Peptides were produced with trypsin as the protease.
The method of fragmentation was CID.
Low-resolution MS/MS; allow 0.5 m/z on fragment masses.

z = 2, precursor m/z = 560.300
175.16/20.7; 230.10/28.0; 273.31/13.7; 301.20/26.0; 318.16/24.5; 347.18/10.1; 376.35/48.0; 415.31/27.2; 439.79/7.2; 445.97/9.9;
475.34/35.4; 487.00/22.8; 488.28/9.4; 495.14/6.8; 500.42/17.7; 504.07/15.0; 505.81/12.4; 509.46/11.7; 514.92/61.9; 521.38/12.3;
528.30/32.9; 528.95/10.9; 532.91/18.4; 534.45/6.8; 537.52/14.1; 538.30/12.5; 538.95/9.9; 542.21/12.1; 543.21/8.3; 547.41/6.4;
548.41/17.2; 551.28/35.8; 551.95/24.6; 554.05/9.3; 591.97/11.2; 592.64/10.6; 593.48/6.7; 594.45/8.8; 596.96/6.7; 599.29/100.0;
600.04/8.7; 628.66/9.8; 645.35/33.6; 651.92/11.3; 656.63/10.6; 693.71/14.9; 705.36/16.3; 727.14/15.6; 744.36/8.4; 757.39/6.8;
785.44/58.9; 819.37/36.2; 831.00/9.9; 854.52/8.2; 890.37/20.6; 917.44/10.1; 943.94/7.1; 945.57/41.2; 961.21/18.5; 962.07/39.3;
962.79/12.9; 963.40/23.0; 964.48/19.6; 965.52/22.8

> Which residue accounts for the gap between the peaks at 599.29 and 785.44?
Gap: 186.15 | Match: tryptophan (W) | Residue mass: 186.08

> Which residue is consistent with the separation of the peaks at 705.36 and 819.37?
Difference 114.01, in line with asparagine (N) (residue mass 114.04).

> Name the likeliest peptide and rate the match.
[TMT6plex]-ANIAWC[Carbamidomethyl]R
Conf.: confident, 98%

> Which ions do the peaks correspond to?
| m/z | ion |
|---|---|
| 175.16 | y1 |
| 301.20 | b1 |
| 318.16 | y2-NH3 |
| 415.31 | b2 |
| 500.42 | a3 |
| 528.30 | b3 |
| 551.28 | prec-H2O²⁺ |
| 599.29 | b4 |
| 705.36 | y5 |
| 757.39 | a5 |
| 785.44 | b5 |
| 819.37 | y6 |
| 917.44 | a6 |
| 945.57 | b6 |

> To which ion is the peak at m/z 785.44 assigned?
m/z 785.44, ion b5, the first 5 residues (ANIAW), charge 1+.